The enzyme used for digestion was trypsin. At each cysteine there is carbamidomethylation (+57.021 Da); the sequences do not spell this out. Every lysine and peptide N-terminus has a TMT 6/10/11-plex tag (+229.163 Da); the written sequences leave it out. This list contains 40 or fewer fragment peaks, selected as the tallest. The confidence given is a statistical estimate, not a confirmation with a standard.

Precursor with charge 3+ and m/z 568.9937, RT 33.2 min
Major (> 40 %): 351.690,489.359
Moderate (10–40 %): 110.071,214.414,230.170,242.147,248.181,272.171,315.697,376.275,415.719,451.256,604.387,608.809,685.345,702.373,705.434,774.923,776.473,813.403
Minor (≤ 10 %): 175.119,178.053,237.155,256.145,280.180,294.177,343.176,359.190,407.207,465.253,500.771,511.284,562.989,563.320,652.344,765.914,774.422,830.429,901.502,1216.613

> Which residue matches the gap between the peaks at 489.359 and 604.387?
Difference 115.028, in line with aspartate (D) (residue mass 115.027).

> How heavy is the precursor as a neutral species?
It comes to 1703.959 Da, via (m/z − 1.00728) × 3.

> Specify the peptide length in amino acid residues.
Its length is 11 residues.

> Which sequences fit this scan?
SRNDQVATDLK
Est. probability: 0.99

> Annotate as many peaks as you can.
376.275 y1+, 489.359 y2+, 604.387 y3+, 705.434 y4+, 776.473 y5+, 237.155 b2++, 294.177 b3++, 702.373 b4+, 351.690 b4++, 830.429 b5+, 415.719 b5++, 465.253 b6++, 500.771 b7++, 1216.613 b9+, 608.809 b9++, 685.345 b4-NH3+, 343.176 b4-NH3++, 813.403 b5-NH3+, 407.207 b5-NH3++, 562.989 precursor-H2O+++, 563.320 precursor-NH3+++, 230.170 cleaved tag

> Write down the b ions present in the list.
b2, b3, b4, b5, b6, b7 and b9.